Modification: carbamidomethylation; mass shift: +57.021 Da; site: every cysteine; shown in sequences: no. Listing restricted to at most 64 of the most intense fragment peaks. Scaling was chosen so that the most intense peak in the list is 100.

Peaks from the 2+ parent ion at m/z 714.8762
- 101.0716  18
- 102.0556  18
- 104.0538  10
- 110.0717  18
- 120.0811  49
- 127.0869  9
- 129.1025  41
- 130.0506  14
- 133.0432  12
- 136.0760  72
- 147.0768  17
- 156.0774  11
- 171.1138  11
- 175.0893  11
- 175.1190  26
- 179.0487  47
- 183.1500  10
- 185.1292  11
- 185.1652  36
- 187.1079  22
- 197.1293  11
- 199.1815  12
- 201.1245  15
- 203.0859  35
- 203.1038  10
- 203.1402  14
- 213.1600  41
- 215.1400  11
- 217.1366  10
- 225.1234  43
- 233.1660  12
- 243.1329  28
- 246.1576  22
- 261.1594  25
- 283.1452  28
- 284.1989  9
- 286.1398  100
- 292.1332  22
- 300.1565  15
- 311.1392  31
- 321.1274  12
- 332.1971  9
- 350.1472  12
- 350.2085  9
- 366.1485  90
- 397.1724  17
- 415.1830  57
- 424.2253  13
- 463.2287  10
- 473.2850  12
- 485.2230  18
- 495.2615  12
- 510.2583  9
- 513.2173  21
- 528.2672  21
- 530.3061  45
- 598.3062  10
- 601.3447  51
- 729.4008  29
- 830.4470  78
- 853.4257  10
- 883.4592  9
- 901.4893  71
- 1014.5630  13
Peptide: (ac)-SLGDLATQAGGGIAR (very high, 99%)
Mods: acetylation on the N-terminus; Calculated mass: 1427.7369 Da; Explained intensity: 44%; Cleavages seen: 12 of 14; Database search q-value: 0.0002; Organism: Marchantia polymorpha; Residues the ladder does not order: G11-I13
Labelled peaks:
mz,ion
101.0716,imm. Q
102.0556,a1
130.0506,b1
175.1190,y1
215.1400,a2
225.1234,b2-H2O
243.1329,b2
246.1576,y2
286.1398,internal LGD
300.1565,b3
397.1724,b4-H2O
415.1830,b4
473.2850,y5
510.2583,b5-H2O
528.2672,b5
530.3061,y6
601.3447,y7
729.4008,y8
830.4470,y9
901.4893,y10
1014.5630,y11

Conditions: The sample was sourced from Marchantia polymorpha. Proteolysis: trypsin. Fragmentation by HCD; spectra measured on Q Exactive.